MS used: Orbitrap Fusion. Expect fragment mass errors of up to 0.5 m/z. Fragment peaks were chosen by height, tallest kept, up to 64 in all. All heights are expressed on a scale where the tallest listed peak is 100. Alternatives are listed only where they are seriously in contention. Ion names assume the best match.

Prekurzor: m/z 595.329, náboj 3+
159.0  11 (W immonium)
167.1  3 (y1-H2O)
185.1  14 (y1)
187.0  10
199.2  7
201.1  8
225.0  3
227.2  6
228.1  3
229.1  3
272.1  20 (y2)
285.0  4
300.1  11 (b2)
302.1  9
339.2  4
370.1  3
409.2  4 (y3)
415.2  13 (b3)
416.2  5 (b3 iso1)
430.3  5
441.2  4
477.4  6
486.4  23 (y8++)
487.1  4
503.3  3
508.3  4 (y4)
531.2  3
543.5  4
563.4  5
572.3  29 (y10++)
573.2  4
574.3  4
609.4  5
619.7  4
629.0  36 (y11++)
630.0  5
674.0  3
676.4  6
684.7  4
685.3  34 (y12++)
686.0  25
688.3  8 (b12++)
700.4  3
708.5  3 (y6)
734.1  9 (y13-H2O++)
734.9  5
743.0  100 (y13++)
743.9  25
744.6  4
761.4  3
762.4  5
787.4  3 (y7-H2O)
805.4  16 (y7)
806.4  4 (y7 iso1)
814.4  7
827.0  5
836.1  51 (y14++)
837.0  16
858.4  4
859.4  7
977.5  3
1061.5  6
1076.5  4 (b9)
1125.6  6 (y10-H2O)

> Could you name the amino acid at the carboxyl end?
Arginine, R.

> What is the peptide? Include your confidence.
{"IWDILGDR[+10.0083]PSLVHSR[+10.0083]": 0.99}

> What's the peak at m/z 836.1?
m/z: 836.1 | Ion: y14++ | Description: the last 14 residues (WDILGDRPSLVHSR), charge 2+

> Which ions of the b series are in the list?
b2, b3, b9 and b12.

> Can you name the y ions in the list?
y1, y2, y3, y4, y6, y7, y8, y10, y11, y12, y13 and y14.

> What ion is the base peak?
m/z 743.0 is identified as y13++, representing the last 13 residues (DILGDRPSLVHSR), charge 2+.